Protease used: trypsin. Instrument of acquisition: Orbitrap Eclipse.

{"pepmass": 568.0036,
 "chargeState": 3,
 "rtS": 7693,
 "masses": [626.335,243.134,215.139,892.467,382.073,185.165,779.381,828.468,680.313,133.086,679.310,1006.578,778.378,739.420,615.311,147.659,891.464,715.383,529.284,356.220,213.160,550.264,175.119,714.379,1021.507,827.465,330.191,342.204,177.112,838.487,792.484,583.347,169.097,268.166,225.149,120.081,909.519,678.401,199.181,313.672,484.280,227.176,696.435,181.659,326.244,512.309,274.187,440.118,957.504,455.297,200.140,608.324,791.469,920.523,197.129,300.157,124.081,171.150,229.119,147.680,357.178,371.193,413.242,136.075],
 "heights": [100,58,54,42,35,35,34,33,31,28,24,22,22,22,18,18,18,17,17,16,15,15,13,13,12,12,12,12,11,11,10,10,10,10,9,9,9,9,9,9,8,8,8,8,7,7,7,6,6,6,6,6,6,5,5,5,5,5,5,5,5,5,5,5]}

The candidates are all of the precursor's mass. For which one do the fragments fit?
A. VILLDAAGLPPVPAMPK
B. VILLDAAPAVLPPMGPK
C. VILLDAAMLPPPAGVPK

B: VILLDAAPAVLPPMGPK.

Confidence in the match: confident, 99%
Fragment annotation: 626.335 is y6+; 185.165 is a2+; 1006.578 is y10+; 739.420 is y7+; 529.284 is y5+; 213.160 is b2+; 342.204 is internal LLD; 838.487 is y8+; 268.166 is internal PAV; 909.519 is y9+; 313.672 is y6++; 696.435 is b7+; 326.244 is b3+; 300.157 is internal LDA; 371.193 is internal LDAA; 413.242 is internal LLDA